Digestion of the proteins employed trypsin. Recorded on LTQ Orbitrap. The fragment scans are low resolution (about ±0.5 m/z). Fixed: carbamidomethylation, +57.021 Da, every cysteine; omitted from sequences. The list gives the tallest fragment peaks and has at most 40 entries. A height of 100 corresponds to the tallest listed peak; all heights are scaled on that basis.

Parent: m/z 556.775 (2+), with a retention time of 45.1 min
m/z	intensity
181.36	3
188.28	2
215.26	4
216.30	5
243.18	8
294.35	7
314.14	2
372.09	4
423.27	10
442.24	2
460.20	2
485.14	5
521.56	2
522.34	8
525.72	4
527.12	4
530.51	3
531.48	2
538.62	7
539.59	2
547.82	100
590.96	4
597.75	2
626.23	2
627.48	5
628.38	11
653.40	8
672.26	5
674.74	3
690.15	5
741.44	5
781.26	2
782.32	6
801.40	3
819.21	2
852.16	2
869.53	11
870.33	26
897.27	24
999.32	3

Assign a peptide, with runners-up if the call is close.
NTDEMVELR[Label:13C(6)]
Reliability: 99%
Competing matches: n/a

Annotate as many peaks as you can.
294.35 y2+ +LR[Label:13C(6)] | 423.27 y3+ +E | 522.34 y4+ +V | 653.40 y5+ +M | 782.32 y6+ +E | 897.27 y7+ +D | 216.30 b2+ +NT | 460.20 b4+ +DE | 690.15 b6+ +MV | 819.21 b7+ +E | 314.14 b3-NH3+ | 442.24 b4-H2O+ | 672.26 b6-H2O+ | 801.40 b7-H2O+ | 547.82 prec-H2O++

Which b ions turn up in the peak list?
b2, b4, b6 and b7.

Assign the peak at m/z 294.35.
The peak at m/z 294.35 belongs to y2+, i.e. the last 2 residues (LR), charge 1+.

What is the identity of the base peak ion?
What appears at m/z 547.82 is prec-H2O++, namely the whole peptide after loss of water.